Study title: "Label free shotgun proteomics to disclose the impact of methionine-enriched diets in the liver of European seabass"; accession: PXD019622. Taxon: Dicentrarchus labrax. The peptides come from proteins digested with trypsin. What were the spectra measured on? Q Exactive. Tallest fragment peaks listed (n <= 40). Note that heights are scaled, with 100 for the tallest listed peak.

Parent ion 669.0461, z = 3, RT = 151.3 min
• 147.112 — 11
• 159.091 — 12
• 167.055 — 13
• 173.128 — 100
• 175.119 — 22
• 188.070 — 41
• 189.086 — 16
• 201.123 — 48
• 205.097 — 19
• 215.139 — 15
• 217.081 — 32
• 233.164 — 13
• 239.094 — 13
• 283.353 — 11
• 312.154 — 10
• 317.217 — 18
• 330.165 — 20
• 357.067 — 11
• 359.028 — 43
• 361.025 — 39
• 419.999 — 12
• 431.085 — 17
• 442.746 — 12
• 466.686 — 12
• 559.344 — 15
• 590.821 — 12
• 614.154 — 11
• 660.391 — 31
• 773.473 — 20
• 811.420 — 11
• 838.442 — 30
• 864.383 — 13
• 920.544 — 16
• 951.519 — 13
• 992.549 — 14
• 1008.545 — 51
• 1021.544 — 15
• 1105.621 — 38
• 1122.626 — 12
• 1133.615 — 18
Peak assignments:
ion	m/z
y1 +K	147.112
y3 +LG	317.217
y5 +LE	559.344
y6 +T	660.391
y7 +I	773.473
y8 +F	920.544
b2 +SI	201.123
a2	173.128
int. ITD-H2O	312.154
int. ITD	330.165
Leading candidate: SITDIVLNGTAFITLELGK 90%
Elemental formula: C91H153N21O29
Theoretical neutral mass: 2004.1143 Da
Mass error: +1.1 ppm
Explained intensity: 33%
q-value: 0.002
Species: Dicentrarchus labrax